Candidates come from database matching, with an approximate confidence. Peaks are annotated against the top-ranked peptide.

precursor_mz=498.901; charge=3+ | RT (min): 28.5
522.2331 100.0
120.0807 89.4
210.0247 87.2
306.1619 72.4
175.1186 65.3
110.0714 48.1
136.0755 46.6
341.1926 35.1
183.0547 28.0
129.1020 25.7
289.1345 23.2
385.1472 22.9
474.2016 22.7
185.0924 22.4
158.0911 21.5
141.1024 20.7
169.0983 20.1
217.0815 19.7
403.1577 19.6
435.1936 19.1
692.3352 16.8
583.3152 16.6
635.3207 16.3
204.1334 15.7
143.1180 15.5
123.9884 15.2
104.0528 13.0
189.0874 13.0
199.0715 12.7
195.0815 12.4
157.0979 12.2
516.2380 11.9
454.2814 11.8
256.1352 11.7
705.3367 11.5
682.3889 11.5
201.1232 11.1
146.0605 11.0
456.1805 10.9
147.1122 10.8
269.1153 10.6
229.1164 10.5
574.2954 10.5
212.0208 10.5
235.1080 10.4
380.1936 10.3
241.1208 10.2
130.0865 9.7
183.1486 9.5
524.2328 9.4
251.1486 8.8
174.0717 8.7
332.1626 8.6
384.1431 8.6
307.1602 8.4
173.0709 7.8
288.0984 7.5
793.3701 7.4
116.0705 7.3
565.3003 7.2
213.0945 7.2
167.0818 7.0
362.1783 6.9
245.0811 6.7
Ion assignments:
  175.1186 y1
  306.1619 y2
  435.1936 y3
  522.2331 y4
  635.3207 y5
  692.3352 y6
  169.0983 b2
  474.2016 b4
  158.0911 y1-17
  289.1345 y2-17
  456.1805 b4-18
  141.1024 a2
  104.0528 imm M
Match: APSW[Dioxidation]IDTGLSEMR (prob. 90%)
Mods: dioxidation on W4
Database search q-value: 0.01
Protein match: Alpha-crystallin B chain (Cryab, P23927)
Organism: Mus musculus
Order taken from the database: A1-P2, S3-W4, I5-T7

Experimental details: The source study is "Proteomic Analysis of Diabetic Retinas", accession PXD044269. The sample was sourced from Mus musculus. Protein digestion was performed with trypsin. Acquisition: HCD on LTQ Orbitrap Velos.